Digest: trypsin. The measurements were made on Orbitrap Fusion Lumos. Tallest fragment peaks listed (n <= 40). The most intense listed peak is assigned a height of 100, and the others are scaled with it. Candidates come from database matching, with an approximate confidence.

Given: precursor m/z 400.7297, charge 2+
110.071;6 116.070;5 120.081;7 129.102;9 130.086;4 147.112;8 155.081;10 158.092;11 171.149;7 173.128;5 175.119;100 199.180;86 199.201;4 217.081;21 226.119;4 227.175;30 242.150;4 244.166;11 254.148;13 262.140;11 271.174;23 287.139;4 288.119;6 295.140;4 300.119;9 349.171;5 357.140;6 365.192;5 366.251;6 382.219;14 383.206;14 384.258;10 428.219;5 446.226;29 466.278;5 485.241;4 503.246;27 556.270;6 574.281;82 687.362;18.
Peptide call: LLAGPSDK
Match confidence: 0.99
Modified residues: none
Molecular formula: C35H61N9O12
Mass error: +1.1 ppm
Matched intensity: 54%
Bond coverage: 7 of 7
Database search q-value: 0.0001
Residues the ladder does not order: none
Peaks accounted for:
y1-H2O	129.102
y1-NH3	130.086
y1	147.112
int. GP	155.081
a2	199.180
int. AGP	226.119
b2	227.175
int. LAG	242.150
y2	262.140
int. PSD	300.119
y3	349.171
int. GPSD	357.140
y4	446.226
y5	503.246
y6-H2O	556.270
y6	574.281
y7	687.362